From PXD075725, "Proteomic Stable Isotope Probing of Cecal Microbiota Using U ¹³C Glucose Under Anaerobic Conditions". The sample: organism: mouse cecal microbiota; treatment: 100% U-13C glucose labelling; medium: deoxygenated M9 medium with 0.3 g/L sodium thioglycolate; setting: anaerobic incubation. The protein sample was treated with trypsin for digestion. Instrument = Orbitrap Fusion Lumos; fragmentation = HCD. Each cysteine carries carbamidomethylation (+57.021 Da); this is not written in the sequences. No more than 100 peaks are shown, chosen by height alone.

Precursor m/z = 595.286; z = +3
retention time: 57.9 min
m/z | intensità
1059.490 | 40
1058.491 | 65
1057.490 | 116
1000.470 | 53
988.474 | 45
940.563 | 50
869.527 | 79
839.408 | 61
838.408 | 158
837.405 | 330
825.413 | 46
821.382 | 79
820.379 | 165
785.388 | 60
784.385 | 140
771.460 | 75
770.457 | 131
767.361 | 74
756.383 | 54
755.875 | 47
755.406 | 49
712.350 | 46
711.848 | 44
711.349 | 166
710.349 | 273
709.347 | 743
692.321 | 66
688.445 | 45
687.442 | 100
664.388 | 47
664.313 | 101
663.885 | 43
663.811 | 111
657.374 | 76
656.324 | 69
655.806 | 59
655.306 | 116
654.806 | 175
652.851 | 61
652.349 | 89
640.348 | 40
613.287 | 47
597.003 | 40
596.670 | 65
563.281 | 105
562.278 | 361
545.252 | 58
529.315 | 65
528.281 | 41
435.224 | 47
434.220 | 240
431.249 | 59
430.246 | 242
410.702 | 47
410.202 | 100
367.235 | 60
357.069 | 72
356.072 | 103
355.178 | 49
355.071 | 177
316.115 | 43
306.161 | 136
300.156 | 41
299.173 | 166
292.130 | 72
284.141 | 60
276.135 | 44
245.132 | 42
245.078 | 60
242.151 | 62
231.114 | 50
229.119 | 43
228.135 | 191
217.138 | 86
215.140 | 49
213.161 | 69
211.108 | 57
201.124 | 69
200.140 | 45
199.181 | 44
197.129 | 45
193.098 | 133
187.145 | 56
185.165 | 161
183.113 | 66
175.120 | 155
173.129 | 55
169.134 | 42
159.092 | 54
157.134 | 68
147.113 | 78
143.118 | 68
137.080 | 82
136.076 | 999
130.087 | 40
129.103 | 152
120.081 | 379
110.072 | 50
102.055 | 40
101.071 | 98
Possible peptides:
- LNALDEAGYQFQQMR (near certain, 99%)
Modified residues: none
Formula: C77H118N22O25S
Bonds covered: 11 of 14
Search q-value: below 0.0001
Order not shown by the fragments: L1-N2, L4-E6
Fragment annotation:
175.120  y1
306.161  y2
434.220  y3
562.278  y4
709.347  y5
355.178  y5(2+)
837.405  y6
1000.470  y7
1057.490  y8
228.135  b2
299.173  b3
656.324  b6
784.385  b8
545.252  y4-17
692.321  y5-17
820.379  y6-17
211.108  b2-17
767.361  b8-17
200.140  a2
201.124  LD-28 internal
229.119  LD internal
245.078  DE internal
276.135  QF internal
292.130  YQ internal
300.156  ALD internal
316.115  DEA internal
101.071  imm Q
102.055  imm E
120.081  imm F
136.076  imm Y
137.080  imm Y iso1
435.224  y3 iso1
563.281  y4 iso1
710.349  y5 iso1
711.349  y5 iso2
712.350  y5 iso3
785.388  b8 iso1
821.382  y6-17 iso1
838.408  y6 iso1
839.408  y6 iso2
1058.491  y8 iso1
1059.490  y8 iso2